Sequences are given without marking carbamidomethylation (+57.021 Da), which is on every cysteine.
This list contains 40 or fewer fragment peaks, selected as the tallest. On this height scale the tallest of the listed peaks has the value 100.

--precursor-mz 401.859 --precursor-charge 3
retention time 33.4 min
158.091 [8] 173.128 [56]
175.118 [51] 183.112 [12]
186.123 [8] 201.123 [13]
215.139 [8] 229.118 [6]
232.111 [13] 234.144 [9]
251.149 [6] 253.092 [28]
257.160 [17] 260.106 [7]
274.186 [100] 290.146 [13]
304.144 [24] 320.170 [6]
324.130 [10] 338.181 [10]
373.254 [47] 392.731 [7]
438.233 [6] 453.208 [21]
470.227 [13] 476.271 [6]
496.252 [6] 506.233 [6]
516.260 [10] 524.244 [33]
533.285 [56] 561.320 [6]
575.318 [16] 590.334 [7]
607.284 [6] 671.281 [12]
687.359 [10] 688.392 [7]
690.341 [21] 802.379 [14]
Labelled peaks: {"175.118": "y1", "274.186": "y2", "373.254": "y3", "533.285": "y4", "201.123": "b2", "338.181": "b3", "453.208": "b4", "524.244": "b5", "671.281": "b6", "158.091": "y1-NH3", "257.160": "y2-NH3", "516.260": "y4-NH3", "687.359": "y6-CH4SO", "802.379": "y7-CH4SO", "183.112": "b2-H2O", "320.170": "b3-H2O", "506.233": "b5-H2O", "607.284": "b6-CH4SO", "173.128": "a2", "496.252": "a5", "232.111": "CV-CO internal", "251.149": "LH internal", "253.092": "HD internal", "260.106": "CV internal", "324.130": "HDA internal"}
Putative IDs:
  SLHDAM(ox)CVVR, almost certain, 99%
Theoretical neutral mass: 1202.5536 Da; Explained intensity: 78%; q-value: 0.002; Residues whose order the peaks leave open: S1-L2

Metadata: Enzyme: trypsin. Instrument for these spectra: Q Exactive.